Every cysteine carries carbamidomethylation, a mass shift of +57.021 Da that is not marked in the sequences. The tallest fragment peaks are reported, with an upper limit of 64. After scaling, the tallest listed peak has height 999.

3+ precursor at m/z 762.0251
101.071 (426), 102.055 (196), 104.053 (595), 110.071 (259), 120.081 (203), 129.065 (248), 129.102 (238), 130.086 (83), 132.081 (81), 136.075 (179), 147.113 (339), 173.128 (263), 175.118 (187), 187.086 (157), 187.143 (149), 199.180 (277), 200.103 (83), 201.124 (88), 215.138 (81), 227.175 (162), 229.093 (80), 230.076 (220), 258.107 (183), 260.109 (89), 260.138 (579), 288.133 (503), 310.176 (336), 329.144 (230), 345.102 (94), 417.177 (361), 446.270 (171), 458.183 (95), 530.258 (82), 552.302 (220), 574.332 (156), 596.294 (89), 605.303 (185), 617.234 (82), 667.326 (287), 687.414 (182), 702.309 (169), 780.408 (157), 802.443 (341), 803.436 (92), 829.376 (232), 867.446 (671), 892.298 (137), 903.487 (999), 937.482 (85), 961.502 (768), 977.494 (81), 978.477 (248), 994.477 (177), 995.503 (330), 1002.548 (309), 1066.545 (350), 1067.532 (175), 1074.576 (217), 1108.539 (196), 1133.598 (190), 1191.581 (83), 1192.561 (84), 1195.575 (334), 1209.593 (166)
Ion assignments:
y1 +K	147.113
y2 +Y	310.176
y4 +EI	552.302
y5 +D	667.326
y6 +I	780.408
y7 +S	867.446
y8 +Q	995.503
y9 +A	1066.545
y10 +E	1195.575
b2 +TW	288.133
b3 +E	417.177
b4 +L	530.258
b7 +ANN	829.376
y1-H2O	129.102
y1-NH3	130.086
y8-H2O	977.494
y8-NH3	978.477
a2	260.138
int(QEA)	329.144
immonium Q	101.071
immonium E	102.055
immonium M	104.053
immonium Y	136.075
Sequence: TWELANNMQEAQSIDEIYK as its M+1 isotope, 90%
Mods: none | Chemical formula: C99H151N25O35S | Monoisotopic mass: 2282.0525 Da | Explained intensity: 47% | Bonds covered: 13 of 18 | Species: Homo sapiens | Neutral mass: 2283.053 Da (M+1 peak) | Residues the ladder does not order: T1-W2, A5-N7, M8-Q9, E16-I17

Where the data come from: Taxonomy: Homo sapiens. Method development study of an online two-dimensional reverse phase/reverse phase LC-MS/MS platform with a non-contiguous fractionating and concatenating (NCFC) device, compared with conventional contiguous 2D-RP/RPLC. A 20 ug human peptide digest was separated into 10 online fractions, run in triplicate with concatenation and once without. Experimental condition: fraction: 04. Protease used: trypsin. Precursors were fragmented using HCD.